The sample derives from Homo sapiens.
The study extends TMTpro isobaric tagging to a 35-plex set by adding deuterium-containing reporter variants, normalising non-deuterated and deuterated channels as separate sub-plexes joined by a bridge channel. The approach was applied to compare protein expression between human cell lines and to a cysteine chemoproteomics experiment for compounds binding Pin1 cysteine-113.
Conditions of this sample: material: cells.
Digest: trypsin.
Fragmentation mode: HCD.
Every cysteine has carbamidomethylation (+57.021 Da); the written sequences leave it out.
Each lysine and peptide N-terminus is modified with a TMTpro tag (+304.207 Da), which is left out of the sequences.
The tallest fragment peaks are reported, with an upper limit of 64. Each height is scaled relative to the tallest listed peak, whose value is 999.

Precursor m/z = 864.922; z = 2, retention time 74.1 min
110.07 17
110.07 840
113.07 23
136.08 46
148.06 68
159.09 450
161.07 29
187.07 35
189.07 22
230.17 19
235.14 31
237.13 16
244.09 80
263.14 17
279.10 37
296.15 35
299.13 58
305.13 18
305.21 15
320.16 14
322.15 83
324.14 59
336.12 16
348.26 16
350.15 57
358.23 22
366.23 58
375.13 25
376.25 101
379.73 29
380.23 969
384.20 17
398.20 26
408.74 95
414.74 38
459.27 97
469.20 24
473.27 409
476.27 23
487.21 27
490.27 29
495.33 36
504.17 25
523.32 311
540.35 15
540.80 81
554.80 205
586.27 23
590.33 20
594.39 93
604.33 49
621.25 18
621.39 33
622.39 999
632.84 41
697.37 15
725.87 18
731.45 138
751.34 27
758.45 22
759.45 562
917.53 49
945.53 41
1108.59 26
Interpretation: AFVHWYVGEGME
Reliability: 0.99
PTMs: only the fixed ones; Elemental formula: C75[13C]7H114N16[15N]2O21S; Theoretical neutral mass: 1727.8302 Da; Share of listed intensity explained: 69%; Neutral mass: 1727.829 Da; Termini: one end was not made by the enzyme
Peak annotations:
110.07 17 ?
110.07 840 imm(H)
113.07 23 ?
136.08 46 imm(Y)
148.06 68 y1
159.09 450 imm(W)
161.07 29 int(GM-28)
187.07 35 int(GE)
189.07 22 int(GM)
230.17 19 ?
235.14 31 int(YV-28)
237.13 16 int(VH)
244.09 80 int(GEG)
263.14 17 int(YV)
279.10 37 y2
296.15 35 int(HW-28)
299.13 58 ?
305.13 18 ?
305.21 15 cleaved tag
320.16 14 int(YVG)
322.15 83 int(WY-28)
324.14 59 int(HW)
336.12 16 y3
348.26 16 a1
350.15 57 int(WY)
358.23 22 ?
366.23 58 ?
375.13 25 int(GEGM)
376.25 101 b1
379.73 29 ?
380.23 969 ?
384.20 17 int(FVH)
398.20 26 ?
408.74 95 ?
414.74 38 ?
459.27 97 ?
469.20 24 ?
473.27 409 ?
476.27 23 ?
487.21 27 int(HWY)
490.27 29 ?
495.33 36 a2
504.17 25 y5-18
523.32 311 b2
540.35 15 ?
540.80 81 ?
554.80 205 b6^2+
586.27 23 int(VHWY)
590.33 20 ?
594.39 93 a3
604.33 49 b7^2+
621.25 18 y6
621.39 33 ?
622.39 999 b3
632.84 41 b8^2+
697.37 15 b9^2+
725.87 18 b10^2+
731.45 138 a4
751.34 27 ?
758.45 22 ?
759.45 562 b4
917.53 49 a5
945.53 41 b5
1108.59 26 b6